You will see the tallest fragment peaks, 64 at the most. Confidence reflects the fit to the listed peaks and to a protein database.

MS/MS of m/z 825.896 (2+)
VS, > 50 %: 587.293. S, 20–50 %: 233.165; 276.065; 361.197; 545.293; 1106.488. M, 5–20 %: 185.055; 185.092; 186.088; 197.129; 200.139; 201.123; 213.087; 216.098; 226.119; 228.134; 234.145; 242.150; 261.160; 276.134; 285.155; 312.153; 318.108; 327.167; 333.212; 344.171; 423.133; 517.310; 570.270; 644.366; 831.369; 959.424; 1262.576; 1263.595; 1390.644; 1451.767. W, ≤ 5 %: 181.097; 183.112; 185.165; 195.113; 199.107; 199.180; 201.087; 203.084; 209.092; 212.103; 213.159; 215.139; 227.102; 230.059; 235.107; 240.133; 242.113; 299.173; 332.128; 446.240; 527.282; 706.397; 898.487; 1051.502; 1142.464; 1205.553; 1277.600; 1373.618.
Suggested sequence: FLQGVFQEDPEWR [0.99]
PTMs: none
Bonds covered: 8 of 12
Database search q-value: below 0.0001
Residues whose order the peaks leave open: F1-L2, E8-D9, P10-E11, W12-R13
Peak labels:
ion	m/z
internal DP-CO	185.092
internal QG	186.088
internal PE-CO	199.107
internal PE-H2O	209.092
internal DP	213.087
internal PE	227.102
a2	233.165
internal LQ	242.150
b2	261.160
internal FQ	276.134
internal QGV	285.155
internal LQG	299.173
y2-NH3	344.171
y2	361.197
b4	446.240
y4-NH3	570.270
y4	587.293
y6	831.369
y7	959.424
y8	1106.488
y9	1205.553
y10	1262.576
y11-NH3	1373.618
y11	1390.644

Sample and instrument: Sample organism: Homo sapiens. Conditions of this sample: strain: SupT1; material: whole-cell lysate; dataset: whole-cell proteome. The enzyme used for digestion was trypsin. Instrument of acquisition: Q Exactive. Fragments with a clear isotope pattern were recalculated as singly charged ions.